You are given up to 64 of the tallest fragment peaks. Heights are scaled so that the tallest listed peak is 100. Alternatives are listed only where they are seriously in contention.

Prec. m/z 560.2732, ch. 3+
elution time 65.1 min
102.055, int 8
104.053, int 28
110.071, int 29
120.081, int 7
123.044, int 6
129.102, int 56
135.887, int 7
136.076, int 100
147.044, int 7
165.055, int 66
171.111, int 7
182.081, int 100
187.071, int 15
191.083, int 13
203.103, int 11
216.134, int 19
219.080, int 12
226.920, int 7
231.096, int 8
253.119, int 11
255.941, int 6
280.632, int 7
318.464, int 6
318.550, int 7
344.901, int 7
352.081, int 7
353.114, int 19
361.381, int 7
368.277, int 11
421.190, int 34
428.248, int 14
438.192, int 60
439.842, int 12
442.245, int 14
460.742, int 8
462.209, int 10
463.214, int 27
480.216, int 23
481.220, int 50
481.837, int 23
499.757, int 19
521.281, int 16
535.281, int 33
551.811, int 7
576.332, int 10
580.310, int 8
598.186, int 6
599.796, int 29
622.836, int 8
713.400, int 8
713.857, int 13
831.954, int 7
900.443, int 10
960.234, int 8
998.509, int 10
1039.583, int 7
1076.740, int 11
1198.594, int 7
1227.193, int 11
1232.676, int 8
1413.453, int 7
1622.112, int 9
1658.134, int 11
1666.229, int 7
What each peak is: y1 at 182.081 | y2 at 253.119 | b2 at 219.080 | b8++ at 442.245 | b9 at 998.509 | b9++ at 499.757 | b10++ at 535.281 | b11 at 1198.594 | b11++ at 599.796 | b13++ at 713.857 | y4-H2O at 463.214 | a2 at 191.083 | internal-DA at 187.071 | internal-SK at 216.134 | Imm-E at 102.055 | Imm-M at 104.053 | Imm-H at 110.071 | Imm-Y at 136.076
Proposed peptide: MSKTKGHLDAELDAY
Estimated confidence: firm, 99%
Calculated monoisotopic mass: 1677.8032 Da
Mass error: -3.2 ppm
Matched intensity: 43%
Bonds covered: 7 of 14
Protein match: Chromatin target of PRMT1 protein (CHTOP, Q9Y3Y2)
Position in protein: 224-238
Taxon: Homo sapiens
Order not fixed by the main ion series: M1-S2, K3-L8, L12-D13

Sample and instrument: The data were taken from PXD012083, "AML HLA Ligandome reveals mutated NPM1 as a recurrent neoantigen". The sample was sourced from Homo sapiens. The study profiles HLA class I and class II (HLA-DR) ligandomes of primary acute myeloid leukemia tumor samples and two AML cell lines to look for endogenous neoantigens from recurrent shared mutations such as NPM1. Thirteen patient PBMC samples were each measured three times with complementary acquisition methods on an Orbitrap Elite, and the cell lines were measured on a Fusion Lumos. Conditions of this sample: material: peripheral blood mononuclear cells; clinical group: acute myeloid leukemia; extract: HLA-bound peptides (immunoprecipitation). Proteolytic digestion was not part of the sample preparation. Fragmentation: HCD.